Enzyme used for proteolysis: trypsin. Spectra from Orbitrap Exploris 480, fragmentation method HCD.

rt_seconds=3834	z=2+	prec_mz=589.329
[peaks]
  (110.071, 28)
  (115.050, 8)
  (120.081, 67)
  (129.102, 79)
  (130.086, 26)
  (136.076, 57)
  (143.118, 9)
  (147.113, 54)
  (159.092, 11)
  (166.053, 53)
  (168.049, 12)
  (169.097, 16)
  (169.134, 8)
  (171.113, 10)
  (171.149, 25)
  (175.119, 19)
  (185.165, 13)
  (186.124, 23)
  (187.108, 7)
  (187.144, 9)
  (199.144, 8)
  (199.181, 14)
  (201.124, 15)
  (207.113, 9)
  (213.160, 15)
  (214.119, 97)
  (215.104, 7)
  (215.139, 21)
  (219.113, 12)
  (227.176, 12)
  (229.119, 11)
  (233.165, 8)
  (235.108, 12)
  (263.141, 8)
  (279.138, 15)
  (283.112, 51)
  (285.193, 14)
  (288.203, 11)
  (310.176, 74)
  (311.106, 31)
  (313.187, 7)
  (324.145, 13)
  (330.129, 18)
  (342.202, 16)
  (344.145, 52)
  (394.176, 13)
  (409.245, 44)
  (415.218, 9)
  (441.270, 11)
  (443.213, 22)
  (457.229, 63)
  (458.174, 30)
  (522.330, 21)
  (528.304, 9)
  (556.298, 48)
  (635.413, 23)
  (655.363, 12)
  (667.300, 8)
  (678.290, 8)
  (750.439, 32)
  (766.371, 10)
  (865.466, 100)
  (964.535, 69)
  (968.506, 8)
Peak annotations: 147.113 y1 +K, 310.176 y2 +Y, 409.245 y3 +V, 522.330 y4 +L, 635.413 y5 +L, 750.439 y6 +D, 865.466 y7 +D, 964.535 y8 +V, 115.050 b2 +GG, 214.119 b3 +V, 313.187 b4 +V, 129.102 y1-H2O, 130.086 y1-NH3, 186.124 a3, 285.193 a4, 330.129 internal VDD, 342.202 internal DLL, 344.145 internal DDL, 441.270 internal DLLV, 443.213 internal VDDL, 457.229 internal DDLL, 136.076 immonium Y
Candidates:
#1 GGVVDDLLVYK (confidence 0.99)
Modified residues: none
Formula: C54H88N12O17
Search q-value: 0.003
Peptide ends: one end was not made by the enzyme